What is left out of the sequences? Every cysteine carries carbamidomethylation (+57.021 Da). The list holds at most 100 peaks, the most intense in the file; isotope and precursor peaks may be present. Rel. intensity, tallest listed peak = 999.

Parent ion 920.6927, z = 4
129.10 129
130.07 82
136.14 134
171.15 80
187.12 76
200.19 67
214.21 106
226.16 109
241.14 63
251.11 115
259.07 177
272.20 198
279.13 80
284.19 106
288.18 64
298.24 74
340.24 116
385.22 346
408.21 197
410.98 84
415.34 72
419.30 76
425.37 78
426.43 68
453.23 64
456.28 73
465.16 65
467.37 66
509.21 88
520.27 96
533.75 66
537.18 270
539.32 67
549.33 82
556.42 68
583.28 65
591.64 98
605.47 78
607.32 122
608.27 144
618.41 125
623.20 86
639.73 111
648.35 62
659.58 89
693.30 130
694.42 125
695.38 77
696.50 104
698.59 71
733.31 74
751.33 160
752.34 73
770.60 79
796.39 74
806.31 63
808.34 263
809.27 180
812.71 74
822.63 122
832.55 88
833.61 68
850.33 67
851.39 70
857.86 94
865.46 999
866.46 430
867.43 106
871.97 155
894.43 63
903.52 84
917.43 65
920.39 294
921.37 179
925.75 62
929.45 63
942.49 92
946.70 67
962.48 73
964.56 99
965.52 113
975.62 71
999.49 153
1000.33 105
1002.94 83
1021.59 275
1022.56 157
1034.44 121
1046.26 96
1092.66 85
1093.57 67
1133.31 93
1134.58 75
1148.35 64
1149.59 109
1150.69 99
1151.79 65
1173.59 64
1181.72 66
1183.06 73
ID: AGLGHIS[+79.9663]PEGPLSLSEGPSVGPEGGPAGAGVGGGSSTFPR - probable
Chemical formula: C155H244N45O57P
Backbone bonds with an ion: 15 of 39
Protein: Disks large-associated protein 3 (DLGAP3, O95886)
Position in protein: 52-91
Observed mass: 3678.742 Da
Order not fixed by the main ion series: A1-G2, L3-I6, S7-V20, G21-G25, P26-A27, G28-A29, P39-R40
Fragment annotation: 272.20 y2, 419.30 y3, 520.27 y4, 607.32 y5, 694.42 y6, 751.33 y7, 808.34 y8, 865.46 y9, 964.56 y10, 1021.59 y11, 1149.59 y13, 659.58 y15++, 857.86 y20++, 129.10 b2, 549.33 b6, 733.31 y7-H2O, 618.41 b7-H3PO4, 556.42 b12-H3PO4++, 1133.31 b25-H3PO4++, 1181.72 b26-H3PO4++, 214.21 a3, 999.49 b10 or y23++, 1092.66 y12 or y25++, 752.34 y7 isotope, 866.46 y9 isotope, 1022.56 y11 isotope, 1150.69 y13 isotope

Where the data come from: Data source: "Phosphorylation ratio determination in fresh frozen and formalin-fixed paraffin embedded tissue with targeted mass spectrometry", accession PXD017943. The sample under study is from Homo sapiens. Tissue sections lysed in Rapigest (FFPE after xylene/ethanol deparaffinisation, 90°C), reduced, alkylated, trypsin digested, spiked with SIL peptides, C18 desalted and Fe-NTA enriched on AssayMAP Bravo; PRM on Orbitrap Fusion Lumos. Sample conditions: material: fresh frozen brain tissue; clinical group: normal brain. Instrument for these spectra: Orbitrap Fusion Lumos. Low-resolution MS/MS; allow 0.5 m/z on fragment masses.